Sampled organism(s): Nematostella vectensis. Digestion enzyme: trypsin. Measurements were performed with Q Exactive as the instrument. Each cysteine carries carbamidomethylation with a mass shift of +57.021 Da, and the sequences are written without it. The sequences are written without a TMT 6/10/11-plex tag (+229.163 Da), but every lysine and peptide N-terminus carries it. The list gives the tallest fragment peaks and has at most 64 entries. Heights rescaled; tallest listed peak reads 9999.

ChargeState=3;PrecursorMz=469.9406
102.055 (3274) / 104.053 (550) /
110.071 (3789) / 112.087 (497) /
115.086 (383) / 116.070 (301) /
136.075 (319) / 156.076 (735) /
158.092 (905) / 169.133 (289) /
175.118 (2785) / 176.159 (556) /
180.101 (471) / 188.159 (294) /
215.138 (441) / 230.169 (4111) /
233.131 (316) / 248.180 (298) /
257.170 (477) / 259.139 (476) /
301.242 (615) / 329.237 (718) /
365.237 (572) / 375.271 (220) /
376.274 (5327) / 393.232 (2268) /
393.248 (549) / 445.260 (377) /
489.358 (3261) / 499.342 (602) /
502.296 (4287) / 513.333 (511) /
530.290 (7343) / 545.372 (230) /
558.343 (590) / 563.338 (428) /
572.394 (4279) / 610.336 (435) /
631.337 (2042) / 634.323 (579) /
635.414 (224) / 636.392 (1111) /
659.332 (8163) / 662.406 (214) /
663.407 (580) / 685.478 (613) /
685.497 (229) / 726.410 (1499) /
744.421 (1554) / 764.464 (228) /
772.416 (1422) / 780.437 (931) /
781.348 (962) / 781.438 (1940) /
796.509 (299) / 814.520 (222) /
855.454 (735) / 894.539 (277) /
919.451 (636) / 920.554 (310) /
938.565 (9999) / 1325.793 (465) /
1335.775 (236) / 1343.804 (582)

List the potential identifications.
YHEIM(+15.99)IK
Conf.: confident, 99%
Lower-ranked matches: -

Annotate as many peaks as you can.
659.332 b3
530.290 b2
376.274 y1
502.296 a2
572.394 y3-CH4SO
230.169 intact tag
110.071 H immonium
102.055 E immonium
489.358 y2
393.232 b1
631.337 a3
744.421 a4
772.416 b4
636.392 y3
855.454 b5-CH4SO
919.451 b5
685.478 y4-CH4SO
365.237 a1
104.053 M immonium
136.075 Y immonium
814.520 y5-CH4SO

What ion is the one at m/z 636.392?
m/z 636.392 is due to y3, that is, the last 3 residues (MIK), charge 1+.

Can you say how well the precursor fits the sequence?
The m/z should be 469.9405 in theory, so the error is +0.2 ppm.

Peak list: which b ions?
b1, b2, b3, b4 and b5.

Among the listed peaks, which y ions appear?
y1, y2 and y3.